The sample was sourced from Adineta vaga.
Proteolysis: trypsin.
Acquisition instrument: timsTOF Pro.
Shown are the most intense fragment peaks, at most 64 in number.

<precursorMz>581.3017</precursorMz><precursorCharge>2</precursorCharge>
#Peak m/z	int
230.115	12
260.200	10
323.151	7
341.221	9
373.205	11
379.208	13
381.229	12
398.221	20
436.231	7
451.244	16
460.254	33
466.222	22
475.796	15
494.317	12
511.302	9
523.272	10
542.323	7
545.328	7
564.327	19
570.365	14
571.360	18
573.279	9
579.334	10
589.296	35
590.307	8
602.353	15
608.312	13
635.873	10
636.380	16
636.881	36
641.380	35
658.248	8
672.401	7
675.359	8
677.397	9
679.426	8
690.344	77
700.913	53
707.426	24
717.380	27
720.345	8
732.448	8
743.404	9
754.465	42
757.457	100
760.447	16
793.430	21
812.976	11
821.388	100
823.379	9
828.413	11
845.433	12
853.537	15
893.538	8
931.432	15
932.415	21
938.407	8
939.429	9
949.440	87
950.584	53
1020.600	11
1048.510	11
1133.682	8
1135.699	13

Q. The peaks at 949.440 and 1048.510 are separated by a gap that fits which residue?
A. The spacing of 99.070 matches valine (V), whose residue mass is 99.068.

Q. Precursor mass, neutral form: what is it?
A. A neutral mass of 1160.589 Da follows from (m/z − 1.00728) × 2.

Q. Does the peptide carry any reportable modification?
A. No modifications to list.

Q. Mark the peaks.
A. y4 (460.254); y5 +E (589.296); y6 +T (690.344); y7 +M (821.388); y8 +Q (949.440); y9 +V (1048.510); b3 +IVQ (341.221); y8-H2O (931.432); y8-NH3 (932.415); y8-H2O++ (466.222)

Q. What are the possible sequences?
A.
- IVQMTEGEVR | 99%
Probably mixed in: TQIGAHGKPVIFLHPK [z=3] - b2 (230.115); y3 (381.229); y5 (641.380); y6 (754.465); b8 (793.430); y7 (853.537); y8 (950.584); y10 (1135.699)